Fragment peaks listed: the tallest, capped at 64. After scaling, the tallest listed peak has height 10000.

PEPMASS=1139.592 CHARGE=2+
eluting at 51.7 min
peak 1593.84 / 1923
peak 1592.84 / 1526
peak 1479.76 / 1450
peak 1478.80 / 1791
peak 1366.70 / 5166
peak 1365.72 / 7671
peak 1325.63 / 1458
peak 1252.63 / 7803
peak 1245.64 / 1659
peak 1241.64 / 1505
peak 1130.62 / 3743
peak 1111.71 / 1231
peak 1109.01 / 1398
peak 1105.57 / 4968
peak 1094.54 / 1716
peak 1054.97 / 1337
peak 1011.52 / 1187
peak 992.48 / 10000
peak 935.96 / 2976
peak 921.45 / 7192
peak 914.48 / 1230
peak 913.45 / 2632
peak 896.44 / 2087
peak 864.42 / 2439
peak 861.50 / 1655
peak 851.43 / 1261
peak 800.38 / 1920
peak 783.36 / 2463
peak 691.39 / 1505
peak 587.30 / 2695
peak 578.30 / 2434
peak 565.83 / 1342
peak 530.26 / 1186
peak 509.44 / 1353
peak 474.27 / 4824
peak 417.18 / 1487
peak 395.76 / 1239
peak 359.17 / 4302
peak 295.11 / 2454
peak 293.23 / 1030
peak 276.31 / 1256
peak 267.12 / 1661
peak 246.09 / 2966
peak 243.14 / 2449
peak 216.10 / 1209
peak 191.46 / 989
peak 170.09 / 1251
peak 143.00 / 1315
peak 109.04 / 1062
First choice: IEVNTENILFIAGGAFDGIER
How sure: confident, 99%
Modified residues: none; Monoisotopic mass: 2277.1641 Da; Backbone bonds with an ion: 10 of 20; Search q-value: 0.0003; Protein match: ATP-dependent Clp protease ATP-binding subunit ClpX (clpX, F0RD58); Location: 232-252; Protein's organism: Cellulophaga lytica; Cleavage: one end was not made by the enzyme
Peak annotations:
* 216.10 = internal-NT
* 243.14 = b2
* 474.27 = y4
* 783.36 = b7-NH3
* 800.38 = b7
* 864.42 = y8
* 896.44 = b8-NH3
* 913.45 = b8
* 921.45 = y9
* 992.48 = y10
* 1105.57 = y11
* 1252.63 = y12
* 1365.72 = y13
* 1478.80 = y14
* 1592.84 = y15
* 1593.84 = y15 isotope

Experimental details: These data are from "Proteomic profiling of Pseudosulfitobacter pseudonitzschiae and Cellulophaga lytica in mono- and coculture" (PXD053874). The study covers Cellulophaga lytica and Pseudosulfitobacter pseudonitzschiae. Cells harvested from RMAR agar plates, lysed in SDS/DTT buffer by sonication, digested using protein aggregation capture on microparticles; nano-LC (nLC1000) Orbitrap Exploris 480 data-dependent MS/MS, label-free quantification with MaxQuant. Recorded for this sample: material: cells from agar colonies; medium: RMAR agar (1.2% agar). enzyme=trypsin. How were the spectra acquired? On Orbitrap Exploris 480, using HCD.